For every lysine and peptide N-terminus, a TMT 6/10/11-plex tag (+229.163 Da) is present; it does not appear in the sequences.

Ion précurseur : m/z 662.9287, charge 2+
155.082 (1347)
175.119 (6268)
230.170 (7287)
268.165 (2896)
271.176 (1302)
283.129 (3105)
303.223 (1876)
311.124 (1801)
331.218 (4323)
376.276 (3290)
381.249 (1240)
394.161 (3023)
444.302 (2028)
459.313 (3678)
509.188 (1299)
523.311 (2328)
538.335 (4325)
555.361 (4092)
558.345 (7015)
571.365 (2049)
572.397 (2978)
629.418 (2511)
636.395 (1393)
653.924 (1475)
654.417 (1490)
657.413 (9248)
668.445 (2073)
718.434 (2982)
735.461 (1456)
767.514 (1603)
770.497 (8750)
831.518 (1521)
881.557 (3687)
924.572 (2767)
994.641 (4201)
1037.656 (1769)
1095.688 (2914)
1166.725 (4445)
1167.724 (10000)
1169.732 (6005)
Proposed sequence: TLNVLPGLIR
Estimated probability: 99%
PTMs: only the fixed ones
Elemental formula: C58[13C]4H110N15[15N]O15
Mass error: -1.0 ppm
Matched intensity: 61%
Bonds covered: 8 of 9
Protein match: Protein misato (mst, O01939)
Precursor neutral mass: 1323.843 Da
Order not fixed by the main ion series: P6-G7
Annotated peaks: b4 at 657.413; b5 at 770.497; cleaved tag at 230.170; b3 at 558.345; y1 at 175.119; y5-NH3 at 538.335; b1 at 331.218; y9 at 994.641; y5 at 555.361; y8 at 881.557; int LPG at 268.165; b7 at 924.572; a4 at 629.418; y6 at 668.445; b2 at 444.302; a1 at 303.223; b8 at 1037.656; y7 at 767.514; precursor-NH3++ at 654.417; precursor-H2O++ at 653.924; int PG at 155.082; y2-NH3 at 271.176; int LPGL at 381.249

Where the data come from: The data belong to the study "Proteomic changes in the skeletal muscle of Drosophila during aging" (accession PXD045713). Source species: Drosophila melanogaster. Recorded for this sample: run type: fraction series; strain: w1118; material: thorax (skeletal muscle), male; mixed conditions: age 1 week and 8 weeks; fraction: 14. Proteins were cut into peptides with trypsin. Setup: Orbitrap Fusion, HCD.